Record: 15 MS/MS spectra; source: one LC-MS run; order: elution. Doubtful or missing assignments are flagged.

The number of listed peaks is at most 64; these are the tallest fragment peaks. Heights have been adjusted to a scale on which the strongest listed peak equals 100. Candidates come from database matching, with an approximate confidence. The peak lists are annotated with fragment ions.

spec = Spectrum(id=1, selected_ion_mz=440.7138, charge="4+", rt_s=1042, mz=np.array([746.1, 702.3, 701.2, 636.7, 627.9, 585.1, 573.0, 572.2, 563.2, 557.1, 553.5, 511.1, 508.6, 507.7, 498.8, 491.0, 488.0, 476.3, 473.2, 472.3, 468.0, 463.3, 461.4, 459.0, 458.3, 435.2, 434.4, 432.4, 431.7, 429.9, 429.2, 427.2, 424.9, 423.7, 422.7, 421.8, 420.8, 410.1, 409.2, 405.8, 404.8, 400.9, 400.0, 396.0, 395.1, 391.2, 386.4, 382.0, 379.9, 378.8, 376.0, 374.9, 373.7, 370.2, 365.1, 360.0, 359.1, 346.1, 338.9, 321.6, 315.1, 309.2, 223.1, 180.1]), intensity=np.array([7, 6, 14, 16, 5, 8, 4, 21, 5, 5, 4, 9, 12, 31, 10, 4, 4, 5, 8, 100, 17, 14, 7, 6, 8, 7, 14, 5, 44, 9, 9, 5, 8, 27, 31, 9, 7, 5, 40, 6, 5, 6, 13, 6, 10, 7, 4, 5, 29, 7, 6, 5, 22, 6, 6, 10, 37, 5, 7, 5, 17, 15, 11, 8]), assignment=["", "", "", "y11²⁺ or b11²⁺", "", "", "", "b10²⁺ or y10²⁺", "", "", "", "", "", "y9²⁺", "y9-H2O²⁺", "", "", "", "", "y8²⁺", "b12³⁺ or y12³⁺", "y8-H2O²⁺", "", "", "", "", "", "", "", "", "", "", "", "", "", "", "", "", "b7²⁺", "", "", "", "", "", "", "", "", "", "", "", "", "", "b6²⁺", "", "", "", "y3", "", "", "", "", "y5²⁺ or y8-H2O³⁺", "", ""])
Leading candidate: TEEEEKAPKTEEPSR (confident, 99%)
Calculated mass: 1758.8272 Da
Intensity explained: 40%
Cleavages seen: 3 of 14
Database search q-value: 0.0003
Order not shown by the fragments: T1-K6, P8-E12, P13-R15

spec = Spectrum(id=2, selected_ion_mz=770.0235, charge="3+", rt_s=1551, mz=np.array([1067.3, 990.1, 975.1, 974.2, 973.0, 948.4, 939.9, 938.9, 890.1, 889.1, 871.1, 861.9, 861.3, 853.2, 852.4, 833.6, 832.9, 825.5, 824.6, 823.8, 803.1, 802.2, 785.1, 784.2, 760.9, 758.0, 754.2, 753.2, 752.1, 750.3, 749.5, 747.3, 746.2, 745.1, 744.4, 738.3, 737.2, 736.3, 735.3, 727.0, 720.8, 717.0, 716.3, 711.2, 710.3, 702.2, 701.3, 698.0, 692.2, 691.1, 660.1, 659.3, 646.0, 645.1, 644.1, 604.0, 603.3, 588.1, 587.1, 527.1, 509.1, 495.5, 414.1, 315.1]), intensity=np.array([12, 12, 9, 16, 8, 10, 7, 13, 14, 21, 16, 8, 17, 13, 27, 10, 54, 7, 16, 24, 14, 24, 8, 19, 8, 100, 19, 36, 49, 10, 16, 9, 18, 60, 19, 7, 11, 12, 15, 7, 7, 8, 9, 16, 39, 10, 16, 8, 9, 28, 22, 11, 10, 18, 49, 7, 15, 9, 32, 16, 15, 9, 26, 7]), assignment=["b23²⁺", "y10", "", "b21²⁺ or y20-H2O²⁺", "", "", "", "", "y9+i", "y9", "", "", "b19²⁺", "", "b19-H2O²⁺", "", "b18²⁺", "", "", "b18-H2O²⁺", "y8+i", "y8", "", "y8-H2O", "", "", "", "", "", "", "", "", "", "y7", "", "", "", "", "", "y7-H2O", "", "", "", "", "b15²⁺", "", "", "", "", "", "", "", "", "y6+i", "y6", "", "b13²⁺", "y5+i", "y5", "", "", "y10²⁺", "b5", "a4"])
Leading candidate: AAAEAGTSSSKDELTSGTGPEGER (confident, 99%)
Calculated mass: 2307.0462 Da
Intensity explained: 45%
Cleavages seen: 9 of 23
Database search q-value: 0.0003
Order not shown by the fragments: A1-A5, G6-E13, P20-E23

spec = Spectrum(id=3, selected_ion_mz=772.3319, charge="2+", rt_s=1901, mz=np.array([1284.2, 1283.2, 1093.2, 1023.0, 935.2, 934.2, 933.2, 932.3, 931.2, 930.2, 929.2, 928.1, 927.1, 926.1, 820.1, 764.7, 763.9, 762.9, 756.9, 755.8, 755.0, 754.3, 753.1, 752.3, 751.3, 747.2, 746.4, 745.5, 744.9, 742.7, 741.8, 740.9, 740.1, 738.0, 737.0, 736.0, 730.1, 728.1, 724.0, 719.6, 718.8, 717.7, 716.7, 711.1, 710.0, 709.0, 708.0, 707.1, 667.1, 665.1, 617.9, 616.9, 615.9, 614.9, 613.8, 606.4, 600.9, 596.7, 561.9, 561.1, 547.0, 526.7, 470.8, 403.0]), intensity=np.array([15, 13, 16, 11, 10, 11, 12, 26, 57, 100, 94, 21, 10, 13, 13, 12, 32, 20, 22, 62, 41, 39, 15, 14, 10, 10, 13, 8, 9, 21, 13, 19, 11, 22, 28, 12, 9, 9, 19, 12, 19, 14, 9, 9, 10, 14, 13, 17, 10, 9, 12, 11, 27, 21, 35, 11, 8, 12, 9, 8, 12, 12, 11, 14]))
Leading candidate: LM(ox)C(cam)TSDIC(cam)TAAER (likely, 70%); alternatively something unlisted (unlikely, 30%)

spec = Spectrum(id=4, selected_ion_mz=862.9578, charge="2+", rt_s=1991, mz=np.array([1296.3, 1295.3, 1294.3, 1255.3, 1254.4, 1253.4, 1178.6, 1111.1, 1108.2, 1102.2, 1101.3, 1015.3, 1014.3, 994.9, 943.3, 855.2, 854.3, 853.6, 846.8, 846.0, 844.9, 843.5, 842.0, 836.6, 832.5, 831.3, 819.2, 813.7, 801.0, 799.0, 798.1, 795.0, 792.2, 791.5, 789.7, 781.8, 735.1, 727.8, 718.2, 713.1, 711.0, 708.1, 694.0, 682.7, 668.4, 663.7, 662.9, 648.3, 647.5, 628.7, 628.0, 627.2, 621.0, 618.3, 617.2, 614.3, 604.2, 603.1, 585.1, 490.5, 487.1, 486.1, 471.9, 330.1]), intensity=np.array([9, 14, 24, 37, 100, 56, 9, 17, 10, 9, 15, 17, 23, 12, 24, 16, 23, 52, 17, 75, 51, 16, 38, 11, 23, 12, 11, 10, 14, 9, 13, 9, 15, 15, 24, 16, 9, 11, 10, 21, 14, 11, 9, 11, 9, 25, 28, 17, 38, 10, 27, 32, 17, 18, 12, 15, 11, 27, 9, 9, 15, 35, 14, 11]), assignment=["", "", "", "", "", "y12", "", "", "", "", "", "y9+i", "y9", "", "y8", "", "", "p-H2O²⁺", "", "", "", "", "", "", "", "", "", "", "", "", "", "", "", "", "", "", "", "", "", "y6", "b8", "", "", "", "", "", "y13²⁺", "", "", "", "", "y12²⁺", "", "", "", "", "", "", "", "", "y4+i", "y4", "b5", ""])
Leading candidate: AAEEAPAAATEVKPELK (confident, 99%)
Calculated mass: 1723.8992 Da
Intensity explained: 25%
Cleavages seen: 6 of 16
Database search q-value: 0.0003
Order not shown by the fragments: A1-E4, P6-A8, T10-E11, V12-K13, P14-K17

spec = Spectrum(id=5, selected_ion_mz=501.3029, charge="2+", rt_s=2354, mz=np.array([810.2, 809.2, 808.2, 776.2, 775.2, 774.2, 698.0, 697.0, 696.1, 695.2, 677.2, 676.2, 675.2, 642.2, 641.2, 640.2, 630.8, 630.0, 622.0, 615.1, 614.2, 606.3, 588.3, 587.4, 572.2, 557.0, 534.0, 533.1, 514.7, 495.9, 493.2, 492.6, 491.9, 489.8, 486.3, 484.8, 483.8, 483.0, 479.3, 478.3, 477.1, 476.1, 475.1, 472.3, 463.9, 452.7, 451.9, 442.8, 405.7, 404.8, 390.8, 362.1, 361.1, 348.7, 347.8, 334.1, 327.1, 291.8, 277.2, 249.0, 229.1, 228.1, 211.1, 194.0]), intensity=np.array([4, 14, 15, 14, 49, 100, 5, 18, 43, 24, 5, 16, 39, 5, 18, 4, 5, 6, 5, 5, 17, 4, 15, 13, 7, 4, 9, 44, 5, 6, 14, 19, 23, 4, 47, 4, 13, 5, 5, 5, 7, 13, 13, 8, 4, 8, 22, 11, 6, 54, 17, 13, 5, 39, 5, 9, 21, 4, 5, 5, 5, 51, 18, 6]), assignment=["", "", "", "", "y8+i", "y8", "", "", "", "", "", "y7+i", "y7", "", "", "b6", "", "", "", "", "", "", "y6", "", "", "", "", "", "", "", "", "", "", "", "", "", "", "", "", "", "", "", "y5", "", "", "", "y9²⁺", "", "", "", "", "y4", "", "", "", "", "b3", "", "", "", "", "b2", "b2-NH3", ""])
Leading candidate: VQVSLLGSAK (confident, 99%)
Calculated mass: 1000.5917 Da
Intensity explained: 36%
Cleavages seen: 6 of 9
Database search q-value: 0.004
Order not shown by the fragments: G7-K10

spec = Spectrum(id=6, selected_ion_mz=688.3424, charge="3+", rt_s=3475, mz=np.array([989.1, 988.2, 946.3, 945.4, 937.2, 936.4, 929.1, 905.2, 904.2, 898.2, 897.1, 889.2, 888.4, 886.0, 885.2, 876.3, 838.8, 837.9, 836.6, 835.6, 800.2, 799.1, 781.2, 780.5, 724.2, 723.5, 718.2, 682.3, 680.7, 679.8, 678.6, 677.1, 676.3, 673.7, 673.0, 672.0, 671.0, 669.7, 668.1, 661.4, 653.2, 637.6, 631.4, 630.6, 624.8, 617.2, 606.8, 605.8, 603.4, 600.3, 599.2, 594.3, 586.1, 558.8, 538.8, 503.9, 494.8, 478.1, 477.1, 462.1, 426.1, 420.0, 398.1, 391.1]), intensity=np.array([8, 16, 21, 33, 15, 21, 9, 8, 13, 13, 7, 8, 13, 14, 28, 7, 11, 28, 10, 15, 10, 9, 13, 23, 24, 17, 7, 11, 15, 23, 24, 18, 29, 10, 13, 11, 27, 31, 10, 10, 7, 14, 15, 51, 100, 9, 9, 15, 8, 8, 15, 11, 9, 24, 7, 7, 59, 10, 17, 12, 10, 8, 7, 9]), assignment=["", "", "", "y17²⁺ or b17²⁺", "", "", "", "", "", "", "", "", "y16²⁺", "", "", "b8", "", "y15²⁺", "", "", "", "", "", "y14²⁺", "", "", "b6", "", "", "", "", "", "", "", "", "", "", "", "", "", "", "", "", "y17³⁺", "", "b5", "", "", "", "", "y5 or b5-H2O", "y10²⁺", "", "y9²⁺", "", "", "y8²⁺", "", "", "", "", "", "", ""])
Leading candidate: (ac)-MNTDITASAKPEYPVIDR (confident, 99%)
Calculated mass: 2062.0041 Da
Intensity explained: 26%
Cleavages seen: 9 of 17
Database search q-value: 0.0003
Order not shown by the fragments: A7-S8, P11-R18

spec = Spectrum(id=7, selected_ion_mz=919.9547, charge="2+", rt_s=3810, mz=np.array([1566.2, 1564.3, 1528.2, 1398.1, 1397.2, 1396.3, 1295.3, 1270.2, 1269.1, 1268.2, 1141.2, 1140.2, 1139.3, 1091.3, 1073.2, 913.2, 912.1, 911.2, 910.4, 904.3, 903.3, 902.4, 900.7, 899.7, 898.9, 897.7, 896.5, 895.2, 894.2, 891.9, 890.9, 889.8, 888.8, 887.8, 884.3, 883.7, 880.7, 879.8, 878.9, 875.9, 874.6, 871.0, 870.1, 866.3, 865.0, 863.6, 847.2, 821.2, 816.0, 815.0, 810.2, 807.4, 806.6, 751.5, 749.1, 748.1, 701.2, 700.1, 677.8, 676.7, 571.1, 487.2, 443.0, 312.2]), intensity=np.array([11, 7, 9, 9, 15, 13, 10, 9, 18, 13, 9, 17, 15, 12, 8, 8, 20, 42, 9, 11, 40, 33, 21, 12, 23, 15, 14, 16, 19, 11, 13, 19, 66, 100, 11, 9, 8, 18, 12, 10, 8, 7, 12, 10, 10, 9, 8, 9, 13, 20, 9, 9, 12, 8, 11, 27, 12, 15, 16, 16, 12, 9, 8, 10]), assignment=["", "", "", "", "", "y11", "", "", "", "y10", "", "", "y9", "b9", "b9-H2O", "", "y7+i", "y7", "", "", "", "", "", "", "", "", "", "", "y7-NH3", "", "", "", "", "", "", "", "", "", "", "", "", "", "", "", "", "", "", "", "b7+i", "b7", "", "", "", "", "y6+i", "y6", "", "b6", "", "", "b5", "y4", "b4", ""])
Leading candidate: TPLMQEDIYNM(ox)LVQK (confident, 99%)
Calculated mass: 1837.8954 Da
Intensity explained: 25%
Cleavages seen: 7 of 14
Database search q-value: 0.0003
Order not shown by the fragments: T1-M4, N10-M11, L12-K15

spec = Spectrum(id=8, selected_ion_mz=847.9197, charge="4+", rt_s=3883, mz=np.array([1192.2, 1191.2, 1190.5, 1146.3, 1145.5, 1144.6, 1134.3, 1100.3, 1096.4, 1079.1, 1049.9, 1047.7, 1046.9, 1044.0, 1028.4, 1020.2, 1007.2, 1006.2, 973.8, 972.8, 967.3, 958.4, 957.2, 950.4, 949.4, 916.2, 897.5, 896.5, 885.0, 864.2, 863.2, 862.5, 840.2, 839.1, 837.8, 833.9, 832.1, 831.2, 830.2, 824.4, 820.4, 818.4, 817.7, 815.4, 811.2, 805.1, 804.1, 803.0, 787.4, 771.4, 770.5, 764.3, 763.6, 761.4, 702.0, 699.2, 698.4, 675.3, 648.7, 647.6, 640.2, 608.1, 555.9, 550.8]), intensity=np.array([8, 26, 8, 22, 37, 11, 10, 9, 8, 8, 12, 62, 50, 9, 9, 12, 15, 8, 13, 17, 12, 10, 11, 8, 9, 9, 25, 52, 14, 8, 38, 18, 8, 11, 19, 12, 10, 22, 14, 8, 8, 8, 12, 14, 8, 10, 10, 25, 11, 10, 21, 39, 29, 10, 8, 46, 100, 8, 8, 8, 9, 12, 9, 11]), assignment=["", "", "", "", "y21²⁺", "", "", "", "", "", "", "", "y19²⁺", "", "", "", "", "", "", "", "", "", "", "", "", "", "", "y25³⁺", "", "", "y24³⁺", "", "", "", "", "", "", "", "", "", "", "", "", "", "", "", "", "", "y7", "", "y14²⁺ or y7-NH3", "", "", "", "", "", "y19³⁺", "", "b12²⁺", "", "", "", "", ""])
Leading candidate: (ac)-AEETTQTPEAPVPVEEVVVPEAEKPVAEDEK (probable, 90%)
Calculated mass: 3387.6457 Da
Intensity explained: 29%
Cleavages seen: 5 of 30
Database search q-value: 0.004
Order not shown by the fragments: A1-Q6, P8-A10, P11-V12, P13-K24, P25-K31

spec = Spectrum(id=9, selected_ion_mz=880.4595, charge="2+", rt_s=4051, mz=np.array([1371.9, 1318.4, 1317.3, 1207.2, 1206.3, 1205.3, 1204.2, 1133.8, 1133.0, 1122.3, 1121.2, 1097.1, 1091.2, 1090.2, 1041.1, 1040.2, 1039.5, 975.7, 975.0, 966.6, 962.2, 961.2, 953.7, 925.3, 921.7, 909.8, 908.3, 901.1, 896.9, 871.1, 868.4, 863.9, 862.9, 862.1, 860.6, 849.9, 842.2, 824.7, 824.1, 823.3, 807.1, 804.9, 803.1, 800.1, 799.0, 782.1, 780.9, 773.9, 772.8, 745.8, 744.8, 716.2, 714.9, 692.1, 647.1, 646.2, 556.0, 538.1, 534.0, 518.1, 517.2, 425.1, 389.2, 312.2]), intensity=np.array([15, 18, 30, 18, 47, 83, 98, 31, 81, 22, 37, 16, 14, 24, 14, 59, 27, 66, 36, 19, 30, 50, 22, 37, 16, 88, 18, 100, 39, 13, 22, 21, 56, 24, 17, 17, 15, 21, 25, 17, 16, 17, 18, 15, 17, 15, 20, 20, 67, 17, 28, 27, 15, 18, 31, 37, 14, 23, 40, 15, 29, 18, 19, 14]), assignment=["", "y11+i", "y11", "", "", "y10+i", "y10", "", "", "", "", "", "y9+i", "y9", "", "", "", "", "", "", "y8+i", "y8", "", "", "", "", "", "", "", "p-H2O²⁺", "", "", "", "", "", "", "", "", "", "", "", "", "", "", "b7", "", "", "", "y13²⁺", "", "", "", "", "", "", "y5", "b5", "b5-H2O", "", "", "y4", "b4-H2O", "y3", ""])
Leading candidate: ESLLINESDIEQTLR (confident, 99%)
Calculated mass: 1758.9000 Da
Intensity explained: 30%
Cleavages seen: 8 of 14
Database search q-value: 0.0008
Order not shown by the fragments: E1-S2, S8-I10, T13-R15

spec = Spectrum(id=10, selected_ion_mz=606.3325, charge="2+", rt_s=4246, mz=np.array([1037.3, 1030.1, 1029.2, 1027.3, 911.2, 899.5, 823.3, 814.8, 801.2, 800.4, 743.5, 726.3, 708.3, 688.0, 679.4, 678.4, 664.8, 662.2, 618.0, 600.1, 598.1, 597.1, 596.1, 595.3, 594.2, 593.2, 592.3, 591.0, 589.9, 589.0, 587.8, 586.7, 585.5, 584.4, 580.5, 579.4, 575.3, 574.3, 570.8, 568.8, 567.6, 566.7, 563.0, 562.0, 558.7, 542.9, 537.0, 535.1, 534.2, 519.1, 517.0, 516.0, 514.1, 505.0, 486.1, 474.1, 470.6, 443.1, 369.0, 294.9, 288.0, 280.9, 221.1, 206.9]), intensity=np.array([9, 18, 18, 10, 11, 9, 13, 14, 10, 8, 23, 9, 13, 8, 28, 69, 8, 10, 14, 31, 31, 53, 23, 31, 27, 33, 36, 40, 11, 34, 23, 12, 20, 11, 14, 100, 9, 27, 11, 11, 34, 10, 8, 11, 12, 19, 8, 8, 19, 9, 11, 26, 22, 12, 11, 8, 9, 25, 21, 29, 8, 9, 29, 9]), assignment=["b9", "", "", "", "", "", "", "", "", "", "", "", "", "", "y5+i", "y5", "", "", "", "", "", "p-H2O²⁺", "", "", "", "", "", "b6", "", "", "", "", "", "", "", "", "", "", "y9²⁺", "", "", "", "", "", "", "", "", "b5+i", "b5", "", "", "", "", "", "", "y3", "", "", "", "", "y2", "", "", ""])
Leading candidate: AIYSVGFWIR (confident, 98%)
Calculated mass: 1210.6499 Da
Intensity explained: 20%
Cleavages seen: 6 of 9
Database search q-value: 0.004
Order not shown by the fragments: I2-V5

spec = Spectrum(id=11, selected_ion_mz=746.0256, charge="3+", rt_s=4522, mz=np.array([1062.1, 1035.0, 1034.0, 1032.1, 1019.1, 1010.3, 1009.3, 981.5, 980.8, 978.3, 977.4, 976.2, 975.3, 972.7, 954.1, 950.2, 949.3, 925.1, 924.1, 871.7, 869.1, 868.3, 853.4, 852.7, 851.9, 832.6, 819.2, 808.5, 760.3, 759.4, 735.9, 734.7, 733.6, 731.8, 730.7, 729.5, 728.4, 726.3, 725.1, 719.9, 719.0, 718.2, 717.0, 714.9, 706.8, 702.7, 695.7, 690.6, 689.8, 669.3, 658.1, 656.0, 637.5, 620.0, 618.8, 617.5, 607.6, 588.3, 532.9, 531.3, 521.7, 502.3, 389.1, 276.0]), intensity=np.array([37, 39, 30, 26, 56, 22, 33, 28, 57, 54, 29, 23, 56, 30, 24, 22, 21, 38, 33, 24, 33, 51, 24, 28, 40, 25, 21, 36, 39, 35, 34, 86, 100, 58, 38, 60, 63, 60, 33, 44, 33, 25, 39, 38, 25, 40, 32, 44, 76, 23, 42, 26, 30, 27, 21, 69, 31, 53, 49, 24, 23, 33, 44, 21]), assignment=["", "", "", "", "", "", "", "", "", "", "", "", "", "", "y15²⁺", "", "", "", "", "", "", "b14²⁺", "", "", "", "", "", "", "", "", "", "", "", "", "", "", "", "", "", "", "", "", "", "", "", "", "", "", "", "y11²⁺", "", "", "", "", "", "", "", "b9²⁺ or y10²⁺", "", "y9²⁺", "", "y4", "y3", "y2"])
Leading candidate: TVEYNEYYLGQMNELLTR (confident, 98%)
Calculated mass: 2235.0518 Da
Intensity explained: 11%
Cleavages seen: 6 of 17
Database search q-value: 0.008
Order not shown by the fragments: T1-E3, Y4-Y7, Y8-L9, G10-E14, T17-R18

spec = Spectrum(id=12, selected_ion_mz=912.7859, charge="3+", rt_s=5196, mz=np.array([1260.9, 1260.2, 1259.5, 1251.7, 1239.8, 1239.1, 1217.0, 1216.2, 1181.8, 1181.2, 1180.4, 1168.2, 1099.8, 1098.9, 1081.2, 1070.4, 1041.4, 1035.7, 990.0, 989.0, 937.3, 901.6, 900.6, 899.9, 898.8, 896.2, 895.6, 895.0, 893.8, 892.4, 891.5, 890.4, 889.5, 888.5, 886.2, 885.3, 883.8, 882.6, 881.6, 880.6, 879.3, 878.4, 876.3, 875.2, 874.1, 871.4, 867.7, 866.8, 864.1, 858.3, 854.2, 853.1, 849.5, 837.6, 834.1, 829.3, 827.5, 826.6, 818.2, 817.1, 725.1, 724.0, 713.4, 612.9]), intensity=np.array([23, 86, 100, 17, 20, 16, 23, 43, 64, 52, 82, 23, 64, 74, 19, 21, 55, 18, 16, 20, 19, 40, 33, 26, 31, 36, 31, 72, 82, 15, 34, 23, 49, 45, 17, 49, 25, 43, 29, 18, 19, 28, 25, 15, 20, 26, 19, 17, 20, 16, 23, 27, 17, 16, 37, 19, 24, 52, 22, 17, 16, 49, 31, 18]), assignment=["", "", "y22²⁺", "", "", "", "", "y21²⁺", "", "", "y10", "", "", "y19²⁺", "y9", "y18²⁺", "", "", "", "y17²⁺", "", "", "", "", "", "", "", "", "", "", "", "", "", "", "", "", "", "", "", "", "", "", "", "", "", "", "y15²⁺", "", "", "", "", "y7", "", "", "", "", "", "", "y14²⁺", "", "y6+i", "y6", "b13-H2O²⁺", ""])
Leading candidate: AM(ox)SAYGYEIVQTLIVDIEPDEHVK (confident, 99%)
Calculated mass: 2735.3364 Da
Intensity explained: 25%
Cleavages seen: 11 of 23
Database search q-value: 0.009
Order not shown by the fragments: A1-M2, A4-Y5, E8-I9, Q11-I14, D16-I17, P19-K24

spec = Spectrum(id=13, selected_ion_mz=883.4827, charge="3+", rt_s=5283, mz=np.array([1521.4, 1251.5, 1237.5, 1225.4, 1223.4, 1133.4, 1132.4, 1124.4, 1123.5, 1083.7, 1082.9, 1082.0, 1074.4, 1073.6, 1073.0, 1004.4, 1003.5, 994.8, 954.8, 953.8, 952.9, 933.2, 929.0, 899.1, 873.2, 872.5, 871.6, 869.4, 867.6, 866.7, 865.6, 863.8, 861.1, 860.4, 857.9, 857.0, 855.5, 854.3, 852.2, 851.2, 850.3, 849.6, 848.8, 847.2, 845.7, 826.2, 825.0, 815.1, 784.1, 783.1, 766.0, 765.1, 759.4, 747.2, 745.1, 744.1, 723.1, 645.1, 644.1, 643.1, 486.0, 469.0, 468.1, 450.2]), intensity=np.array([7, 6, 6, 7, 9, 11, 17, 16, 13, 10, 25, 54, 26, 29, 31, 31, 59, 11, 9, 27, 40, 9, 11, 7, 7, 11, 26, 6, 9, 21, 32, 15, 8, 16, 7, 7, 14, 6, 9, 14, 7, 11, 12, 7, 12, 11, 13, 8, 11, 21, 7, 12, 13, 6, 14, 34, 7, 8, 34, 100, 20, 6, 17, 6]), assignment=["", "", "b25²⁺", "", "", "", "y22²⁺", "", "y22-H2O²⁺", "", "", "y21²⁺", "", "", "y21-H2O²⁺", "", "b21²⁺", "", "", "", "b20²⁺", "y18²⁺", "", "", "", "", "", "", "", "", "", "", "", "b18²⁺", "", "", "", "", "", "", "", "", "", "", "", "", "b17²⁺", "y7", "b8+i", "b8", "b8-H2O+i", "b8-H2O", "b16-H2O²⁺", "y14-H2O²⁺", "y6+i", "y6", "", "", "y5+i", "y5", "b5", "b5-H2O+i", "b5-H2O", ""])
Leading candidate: EAALTPTVPVGTLATLLANATPDQQR (probable, 90%)
Calculated mass: 2647.4181 Da
Intensity explained: 52%
Cleavages seen: 9 of 25
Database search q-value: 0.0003
Order not shown by the fragments: E1-L4, P6-V8, P9-L17, P22-Q25

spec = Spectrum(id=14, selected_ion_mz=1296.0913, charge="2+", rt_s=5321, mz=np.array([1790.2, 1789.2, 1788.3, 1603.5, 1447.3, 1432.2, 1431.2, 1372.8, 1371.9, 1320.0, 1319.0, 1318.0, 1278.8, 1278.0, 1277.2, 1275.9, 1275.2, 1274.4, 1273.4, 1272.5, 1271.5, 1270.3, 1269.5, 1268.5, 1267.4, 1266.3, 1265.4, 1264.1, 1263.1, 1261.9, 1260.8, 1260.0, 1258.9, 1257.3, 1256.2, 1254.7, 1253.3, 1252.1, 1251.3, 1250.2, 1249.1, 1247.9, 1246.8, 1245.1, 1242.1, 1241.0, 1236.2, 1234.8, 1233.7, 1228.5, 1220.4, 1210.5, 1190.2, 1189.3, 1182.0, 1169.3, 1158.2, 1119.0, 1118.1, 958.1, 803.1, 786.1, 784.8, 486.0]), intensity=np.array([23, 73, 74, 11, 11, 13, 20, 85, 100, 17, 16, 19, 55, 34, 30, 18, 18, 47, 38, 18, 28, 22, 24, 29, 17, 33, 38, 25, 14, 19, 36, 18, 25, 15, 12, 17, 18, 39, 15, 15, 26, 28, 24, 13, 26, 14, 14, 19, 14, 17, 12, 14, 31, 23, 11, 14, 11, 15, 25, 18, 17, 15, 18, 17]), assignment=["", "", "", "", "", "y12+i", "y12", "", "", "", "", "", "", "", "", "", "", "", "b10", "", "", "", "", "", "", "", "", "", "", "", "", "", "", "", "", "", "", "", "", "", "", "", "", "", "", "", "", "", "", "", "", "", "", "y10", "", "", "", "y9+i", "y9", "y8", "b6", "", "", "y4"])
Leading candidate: YYDTFLPFLLEAC(cam)NDENPDVR (probable, 90%)
Calculated mass: 2590.1686 Da
Intensity explained: 11%
Cleavages seen: 7 of 20
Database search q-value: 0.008
Order not shown by the fragments: Y1-L6, P7-L9, N14-N17, P18-R21

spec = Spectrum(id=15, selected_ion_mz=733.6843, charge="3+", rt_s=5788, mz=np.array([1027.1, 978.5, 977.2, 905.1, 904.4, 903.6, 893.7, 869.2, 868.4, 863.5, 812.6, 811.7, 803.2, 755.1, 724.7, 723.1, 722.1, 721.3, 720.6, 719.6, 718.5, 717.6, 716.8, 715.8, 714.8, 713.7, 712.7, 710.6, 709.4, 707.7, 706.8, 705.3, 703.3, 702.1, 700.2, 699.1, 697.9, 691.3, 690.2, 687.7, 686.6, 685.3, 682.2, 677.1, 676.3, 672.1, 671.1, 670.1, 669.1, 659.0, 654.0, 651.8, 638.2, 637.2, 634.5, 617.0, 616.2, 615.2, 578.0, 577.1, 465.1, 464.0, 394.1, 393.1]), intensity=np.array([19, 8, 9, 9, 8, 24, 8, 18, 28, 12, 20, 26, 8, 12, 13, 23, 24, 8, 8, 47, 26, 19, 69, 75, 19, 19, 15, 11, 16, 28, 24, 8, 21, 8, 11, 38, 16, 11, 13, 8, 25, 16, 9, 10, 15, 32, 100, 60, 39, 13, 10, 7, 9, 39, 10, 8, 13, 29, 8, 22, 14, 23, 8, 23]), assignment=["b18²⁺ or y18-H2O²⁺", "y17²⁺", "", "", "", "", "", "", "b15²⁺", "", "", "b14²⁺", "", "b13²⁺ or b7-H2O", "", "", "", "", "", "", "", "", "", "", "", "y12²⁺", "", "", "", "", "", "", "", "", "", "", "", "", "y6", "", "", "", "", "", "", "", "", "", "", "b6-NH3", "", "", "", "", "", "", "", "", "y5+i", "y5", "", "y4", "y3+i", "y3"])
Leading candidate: QDDGPYPTELMDFLIAM(ox)VK (probable, 90%)
Calculated mass: 2198.0275 Da
Intensity explained: 17%
Cleavages seen: 6 of 18
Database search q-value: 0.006
Order not shown by the fragments: Q1-D2, D3-P7, T8-F13, M17-K19

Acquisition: Proteins were cut into peptides with trypsin. Peptides were fragmented with CID. Fragment m/z values are accurate only to about 0.5.